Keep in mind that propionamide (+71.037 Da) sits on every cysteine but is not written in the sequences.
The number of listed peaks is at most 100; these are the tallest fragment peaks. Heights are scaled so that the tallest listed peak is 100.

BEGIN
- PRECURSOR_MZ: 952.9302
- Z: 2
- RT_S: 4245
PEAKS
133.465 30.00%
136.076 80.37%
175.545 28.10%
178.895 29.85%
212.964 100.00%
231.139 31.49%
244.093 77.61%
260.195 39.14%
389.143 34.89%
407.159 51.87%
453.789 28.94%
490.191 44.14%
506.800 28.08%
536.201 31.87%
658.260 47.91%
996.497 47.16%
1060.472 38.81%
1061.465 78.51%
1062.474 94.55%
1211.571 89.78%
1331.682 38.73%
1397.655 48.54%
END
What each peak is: 136.076 -> Y immonium, 244.093 -> b2, 260.195 -> y2, 389.143 -> b3-H2O, 407.159 -> b3, 490.191 -> b4-H2O, 996.497 -> y8, 1211.571 -> y10, 1397.655 -> y11
Hits:
1) ENYTWSQDYTDLELK (0.90)
Mods: none
Elemental formula: C85H121N19O31
Precursor mass error: -0.9 ppm
Share of listed intensity explained: 46%
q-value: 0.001
Observed mass: 1903.846 Da
Residues whose order the peaks leave open: E1-N2, S6-Q7, D8-E13, L14-K15

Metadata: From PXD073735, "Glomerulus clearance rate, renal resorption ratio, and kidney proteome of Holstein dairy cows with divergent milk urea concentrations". The sample was sourced from Bos taurus. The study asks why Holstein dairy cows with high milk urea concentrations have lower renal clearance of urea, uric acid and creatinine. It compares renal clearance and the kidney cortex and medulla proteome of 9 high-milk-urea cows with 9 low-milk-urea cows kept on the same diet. Conditions of this sample: strain: German Holstein; material: kidney cortex and medulla; medium: total mixed ration, 15% crude protein. The digestion used trypsin. Spectra from Q Exactive HF.